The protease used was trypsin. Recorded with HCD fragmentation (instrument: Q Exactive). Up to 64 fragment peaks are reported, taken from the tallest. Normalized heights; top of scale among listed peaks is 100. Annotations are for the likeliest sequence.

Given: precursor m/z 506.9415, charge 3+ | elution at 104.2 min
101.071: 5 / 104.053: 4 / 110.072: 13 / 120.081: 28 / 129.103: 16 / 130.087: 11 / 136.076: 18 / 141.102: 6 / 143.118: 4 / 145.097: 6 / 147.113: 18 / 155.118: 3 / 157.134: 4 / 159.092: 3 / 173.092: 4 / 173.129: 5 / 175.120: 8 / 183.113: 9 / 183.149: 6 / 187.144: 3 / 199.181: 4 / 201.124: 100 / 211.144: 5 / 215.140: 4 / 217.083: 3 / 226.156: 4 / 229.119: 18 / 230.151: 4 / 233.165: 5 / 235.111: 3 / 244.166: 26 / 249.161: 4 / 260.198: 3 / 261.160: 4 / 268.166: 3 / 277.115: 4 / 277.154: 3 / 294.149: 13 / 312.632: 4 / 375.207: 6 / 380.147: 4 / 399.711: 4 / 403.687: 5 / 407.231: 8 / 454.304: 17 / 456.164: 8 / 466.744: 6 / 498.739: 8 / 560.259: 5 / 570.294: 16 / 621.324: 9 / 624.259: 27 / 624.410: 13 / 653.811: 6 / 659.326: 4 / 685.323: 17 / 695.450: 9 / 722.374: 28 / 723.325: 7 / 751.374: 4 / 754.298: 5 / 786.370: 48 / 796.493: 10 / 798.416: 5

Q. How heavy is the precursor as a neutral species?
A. Applying (m/z − 1.00728) × 3 yields 1517.803 Da.

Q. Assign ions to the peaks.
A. [(624.26, "b7"), (244.17, "y2"), (147.11, "y1"), (454.30, "y4"), (129.10, "y1-H2O"), (624.41, "y6"), (110.07, "immonium H"), (130.09, "y1-NH3"), (796.49, "y8"), (695.45, "y7"), (456.16, "b5"), (723.33, "b8"), (560.26, "b7-CH4SO"), (403.69, "b9-H2O^2+"), (226.16, "y2-H2O"), (277.12, "b6^2+"), (104.05, "immonium M"), (659.33, "b8-CH4SO"), (312.63, "b7^2+"), (268.17, "int(PAV)")]

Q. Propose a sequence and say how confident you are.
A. M[+15.9949]HGGGPAVTAGIPLPK
Chance of being right: 0.99

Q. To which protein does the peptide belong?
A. C-1-tetrahydrofolate synthase, cytoplasmic (MTHFD1, A0A8V0Z3G2, Gallus gallus), residues 708 to 723 (other genes whose proteins hold it: 1).

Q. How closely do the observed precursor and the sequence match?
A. The theoretical m/z is 506.9414, which gives an error of +0.2 ppm.

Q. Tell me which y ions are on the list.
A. y1, y2, y4, y6, y7 and y8.

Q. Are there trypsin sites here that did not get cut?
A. No, none.